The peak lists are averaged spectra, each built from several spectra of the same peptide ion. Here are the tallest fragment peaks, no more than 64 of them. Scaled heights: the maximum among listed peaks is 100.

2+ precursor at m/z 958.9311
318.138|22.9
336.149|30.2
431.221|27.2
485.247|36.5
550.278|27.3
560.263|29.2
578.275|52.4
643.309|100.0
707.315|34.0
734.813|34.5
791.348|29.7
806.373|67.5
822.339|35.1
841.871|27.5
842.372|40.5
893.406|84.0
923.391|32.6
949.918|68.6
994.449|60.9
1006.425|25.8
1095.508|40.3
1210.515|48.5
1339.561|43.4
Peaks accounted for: 485.247: y3, 643.309: y5, 806.373: y6, 893.406: y7, 994.449: y8, 1095.508: y9, 1210.515: y10, 1339.561: y11, 734.813: y12++, 791.348: y13++, 841.871: y14++, 336.149: b3, 578.275: b5, 707.315: b6, 822.339: b7, 923.391: b8, 318.138: b3-H2O, 431.221: b4-H2O, 560.263: b5-H2O, 1006.425: b9-H2O, 550.278: a5, 949.918: prec-H2O++, 842.372: y14++ 13C
Best candidate: SFTLEEDTTSYGTYFR (confidence 0.99)
Intensity explained: 100% | Order taken from the database: S1-F2, G12-T13, Y14-R16

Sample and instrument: Sample from Zea mays. Ion dissociation was performed by CID.